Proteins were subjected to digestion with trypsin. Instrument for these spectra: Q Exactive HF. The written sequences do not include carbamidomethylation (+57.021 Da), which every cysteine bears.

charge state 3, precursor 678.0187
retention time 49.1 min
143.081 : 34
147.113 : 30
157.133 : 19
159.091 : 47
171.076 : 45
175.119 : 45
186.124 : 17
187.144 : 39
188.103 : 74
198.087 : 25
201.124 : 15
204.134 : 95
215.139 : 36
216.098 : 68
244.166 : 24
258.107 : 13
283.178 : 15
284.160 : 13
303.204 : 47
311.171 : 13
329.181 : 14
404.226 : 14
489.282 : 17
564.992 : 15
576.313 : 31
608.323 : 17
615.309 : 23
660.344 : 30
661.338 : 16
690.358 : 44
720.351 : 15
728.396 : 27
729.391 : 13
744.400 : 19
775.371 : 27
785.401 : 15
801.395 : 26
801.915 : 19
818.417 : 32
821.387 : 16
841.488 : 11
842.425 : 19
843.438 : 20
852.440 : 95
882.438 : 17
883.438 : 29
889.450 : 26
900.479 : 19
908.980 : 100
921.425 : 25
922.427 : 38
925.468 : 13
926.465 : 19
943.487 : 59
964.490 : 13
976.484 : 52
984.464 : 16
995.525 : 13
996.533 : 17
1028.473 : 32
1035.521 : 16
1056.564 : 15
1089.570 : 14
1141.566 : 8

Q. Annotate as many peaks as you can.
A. y1 +K at 147.113, y2 +G at 204.134, y3 +V at 303.204, y4 +W at 489.282, y5 +S at 576.313, y6 +N at 690.358, y7 +Q at 818.417, y8 +A at 889.450, y9 +S at 976.484, y10 +I at 1089.570, y13++ +RIE at 744.400, b8 at 943.487, b9 +I at 1056.564, y2-H2O at 186.124, y7-NH3 at 801.395, b8-H2O at 925.468, b8-NH3 at 926.465, b13-NH3++ at 720.351, Imm-W at 159.091

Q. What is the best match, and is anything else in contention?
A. NSLTERIEISAQNSWVGK (confident)

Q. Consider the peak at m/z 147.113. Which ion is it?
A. m/z 147.113 is due to y1, that is, the last residue (K), charge 1+.

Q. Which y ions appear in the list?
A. y1, y2, y3, y4, y5, y6, y7, y8, y9, y10 and y13.

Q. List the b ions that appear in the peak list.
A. b8 and b9.